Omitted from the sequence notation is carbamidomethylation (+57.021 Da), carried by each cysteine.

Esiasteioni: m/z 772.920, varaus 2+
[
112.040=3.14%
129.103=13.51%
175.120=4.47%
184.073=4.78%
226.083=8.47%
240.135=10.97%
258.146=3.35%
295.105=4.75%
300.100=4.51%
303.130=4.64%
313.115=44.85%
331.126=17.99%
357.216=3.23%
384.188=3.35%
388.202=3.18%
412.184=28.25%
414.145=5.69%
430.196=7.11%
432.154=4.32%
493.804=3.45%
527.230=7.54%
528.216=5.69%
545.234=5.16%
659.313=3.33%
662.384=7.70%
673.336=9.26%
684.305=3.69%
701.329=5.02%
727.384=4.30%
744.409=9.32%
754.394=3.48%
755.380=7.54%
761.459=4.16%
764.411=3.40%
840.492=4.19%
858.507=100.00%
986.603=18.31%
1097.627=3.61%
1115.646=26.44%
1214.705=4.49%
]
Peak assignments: 858.507 (y8+); 313.115 (b3-H2O+); 412.184 (b4-H2O+); 1115.646 (y10+); 986.603 (y9+); 331.126 (b3+); 240.135 (int(EK-H2O)); 226.083 (b2-H2O+); 662.384 (y6+); 430.196 (b4+); 303.130 (a3+); 1214.705 (y11+); 175.120 (y1+); 840.492 (y8-H2O+); 761.459 (y7+); 1097.627 (y10-H2O+); 493.804 (y9++); 764.411 (prec-NH3++); 384.188 (b7-NH3++); 258.146 (int(EK)); 357.216 (int(VEK))
Ranking:
1) [+42.0106]-SNSVEKPVSSILSR, probability 0.99
Monoisotopic mass: 1543.8206 Da; Share of listed intensity explained: 74%; Cleavages seen: 7 of 13; Organism: Homo sapiens; Neutral mass: 1543.825 Da

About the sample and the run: The sample was obtained from Homo sapiens. The digest was prepared with trypsin. The data were collected using HCD fragmentation.